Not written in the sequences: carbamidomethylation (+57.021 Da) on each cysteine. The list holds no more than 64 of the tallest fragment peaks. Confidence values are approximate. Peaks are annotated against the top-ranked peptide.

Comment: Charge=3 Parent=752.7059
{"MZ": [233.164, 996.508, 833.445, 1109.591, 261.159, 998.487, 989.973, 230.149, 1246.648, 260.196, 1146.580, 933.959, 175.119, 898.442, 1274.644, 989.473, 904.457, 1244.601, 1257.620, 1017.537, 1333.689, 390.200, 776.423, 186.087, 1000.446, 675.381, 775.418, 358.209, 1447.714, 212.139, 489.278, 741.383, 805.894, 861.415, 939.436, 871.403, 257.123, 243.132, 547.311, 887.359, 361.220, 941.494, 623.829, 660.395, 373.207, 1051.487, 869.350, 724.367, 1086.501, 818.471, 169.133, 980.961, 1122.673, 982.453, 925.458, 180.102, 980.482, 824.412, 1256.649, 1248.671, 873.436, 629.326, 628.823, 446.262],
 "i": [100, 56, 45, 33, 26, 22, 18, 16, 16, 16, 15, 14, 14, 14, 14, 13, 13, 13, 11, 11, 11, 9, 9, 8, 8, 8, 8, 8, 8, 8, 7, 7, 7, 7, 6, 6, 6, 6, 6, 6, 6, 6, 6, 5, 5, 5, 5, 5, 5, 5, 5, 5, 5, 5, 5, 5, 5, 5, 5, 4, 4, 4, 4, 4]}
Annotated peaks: {"y1": 175.119, "GQ internal": 186.087, "a2": 233.164, "IE internal": 243.132, "AGQ internal": 257.123, "b2": 261.159, "y3": 361.220, "b3": 390.200, "y4": 489.278, "y11++": 623.829, "y6": 675.381, "y13++": 724.367, "y7": 776.423, "y14++": 805.894, "y8": 833.445, "y15-NH3++": 861.415, "y16++": 898.442, "y17++": 933.959, "b17-H2O++": 939.436, "y18-H2O++": 989.473, "y18-NH3++": 989.973, "y9": 996.508, "y18++": 998.487, "y10": 1109.591, "y11": 1246.648, "y12": 1333.689, "y13": 1447.714}
Proposed peptide: FIEAGQYNSHLYGTSVQSVR, probability 99%
Mods: none
Formula: C100H150N28O32
Monoisotopic mass: 2255.0971 Da
Mass error: -0.5 ppm
Matched intensity: 64%
Source protein: Disks large homolog 4 (Dlg4, Q62108)
Position in protein: 598-617
Taxon: Mus musculus
Order not shown by the fragments: F1-I2, G5-Q6, S15-V16, S18-V19

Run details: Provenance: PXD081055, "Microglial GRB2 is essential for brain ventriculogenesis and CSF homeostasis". Organism(s): Mus musculus. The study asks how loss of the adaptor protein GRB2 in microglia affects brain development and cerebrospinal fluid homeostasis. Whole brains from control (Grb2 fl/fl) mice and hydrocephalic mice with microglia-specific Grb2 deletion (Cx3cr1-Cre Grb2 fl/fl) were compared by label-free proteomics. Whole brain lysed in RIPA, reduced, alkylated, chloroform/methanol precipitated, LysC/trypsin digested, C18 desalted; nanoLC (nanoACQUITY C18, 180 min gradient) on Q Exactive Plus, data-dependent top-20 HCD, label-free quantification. Conditions of this sample: material: whole brain; genotype: wild type (Grb2 fl/fl control). Cleavage enzyme: trypsin. The mass spectrometer used was Q Exactive Plus, with HCD as the fragmentation method.